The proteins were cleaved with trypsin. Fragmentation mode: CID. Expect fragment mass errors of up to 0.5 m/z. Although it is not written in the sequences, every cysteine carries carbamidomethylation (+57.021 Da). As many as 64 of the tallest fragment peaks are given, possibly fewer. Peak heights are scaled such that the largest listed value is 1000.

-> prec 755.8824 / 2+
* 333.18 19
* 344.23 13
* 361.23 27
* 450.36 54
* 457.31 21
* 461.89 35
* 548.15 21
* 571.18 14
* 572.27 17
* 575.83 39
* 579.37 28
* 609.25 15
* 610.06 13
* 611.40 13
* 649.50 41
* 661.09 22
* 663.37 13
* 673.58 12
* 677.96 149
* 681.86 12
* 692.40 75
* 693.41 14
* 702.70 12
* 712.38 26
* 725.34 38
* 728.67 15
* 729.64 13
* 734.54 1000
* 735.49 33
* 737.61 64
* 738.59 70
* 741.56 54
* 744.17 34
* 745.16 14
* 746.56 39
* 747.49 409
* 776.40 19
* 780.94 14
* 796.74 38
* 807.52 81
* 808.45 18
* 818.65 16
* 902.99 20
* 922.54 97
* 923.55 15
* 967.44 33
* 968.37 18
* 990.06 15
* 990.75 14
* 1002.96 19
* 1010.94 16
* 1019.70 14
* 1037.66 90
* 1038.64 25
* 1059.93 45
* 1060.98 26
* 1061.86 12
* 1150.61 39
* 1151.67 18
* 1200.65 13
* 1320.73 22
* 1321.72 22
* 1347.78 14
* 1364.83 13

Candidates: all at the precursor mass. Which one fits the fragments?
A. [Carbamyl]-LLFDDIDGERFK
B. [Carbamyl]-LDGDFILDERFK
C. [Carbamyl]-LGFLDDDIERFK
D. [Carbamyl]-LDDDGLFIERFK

C - [Carbamyl]-LGFLDDDIERFK. Ion types: b and y; matched: 7 for A, 7 for B, 15 for C and 7 for D.

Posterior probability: 85%
Annotated peaks:
  361.23 b3
  450.36 y3
  457.31 b4-NH3
  461.89 y7++
  575.83 y9++
  579.37 y4
  649.50 y10++
  677.96 y11++
  692.40 y5
  693.41 y5 isotope
  807.52 y6
  808.45 y6 isotope
  922.54 y7
  923.55 y7 isotope
  1037.66 y8
  1038.64 y8 isotope
  1150.61 y9
  1151.67 y9 isotope